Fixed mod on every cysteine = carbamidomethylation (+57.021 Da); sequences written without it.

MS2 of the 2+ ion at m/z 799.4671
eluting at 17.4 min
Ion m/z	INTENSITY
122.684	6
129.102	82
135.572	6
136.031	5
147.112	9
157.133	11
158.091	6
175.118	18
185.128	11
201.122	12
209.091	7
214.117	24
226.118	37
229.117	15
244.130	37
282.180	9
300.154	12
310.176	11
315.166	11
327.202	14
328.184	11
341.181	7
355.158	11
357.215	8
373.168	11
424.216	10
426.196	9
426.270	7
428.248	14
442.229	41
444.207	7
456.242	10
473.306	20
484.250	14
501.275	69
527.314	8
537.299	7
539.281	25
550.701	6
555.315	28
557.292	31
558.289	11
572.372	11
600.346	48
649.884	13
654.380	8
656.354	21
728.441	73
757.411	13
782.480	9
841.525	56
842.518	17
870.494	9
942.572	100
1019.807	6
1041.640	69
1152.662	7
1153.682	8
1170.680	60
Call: IADKEVTIKVPAGTR
Match probability: 99%
Modifications: none; Formula: C70H124N20O22; Theoretical neutral mass: 1596.9199 Da; Mass error: -0.2 ppm; Bonds covered: 10 of 14; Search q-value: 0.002; Protein's organism: Homo sapiens; Measured neutral mass: 1596.920 Da; Residues whose order the peaks leave open: I1-A2, P11-T14
Ion assignments: 157.133 = a2+, 158.091 = y1-NH3+, 175.118 = y1+, 185.128 = b2+, 201.122 = int VT, 226.118 = int PAG, 229.117 = int EV, 244.130 = int DK, 300.154 = b3+, 315.166 = int ADK, 355.158 = int DKE-H2O, 357.215 = int KEV, 373.168 = int DKE, 428.248 = b4+, 444.207 = int ADKE, 484.250 = y5-NH3+, 501.275 = y5+, 539.281 = b5-H2O+, 557.292 = b5+, 600.346 = y6+, 649.884 = y12++, 656.354 = b6+, 728.441 = y7+, 757.411 = b7+, 841.525 = y8+, 870.494 = b8+, 942.572 = y9+, 1041.640 = y10+, 1152.662 = y11-H2O+, 1170.680 = y11+

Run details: The sample was taken from Homo sapiens. The sample: treatment: bait MBTPS1 (S1P); extract: co-immunoprecipitation. Proteins were digested with trypsin. Spectra were acquired by HCD fragmentation; the instrument was TripleTOF 5600.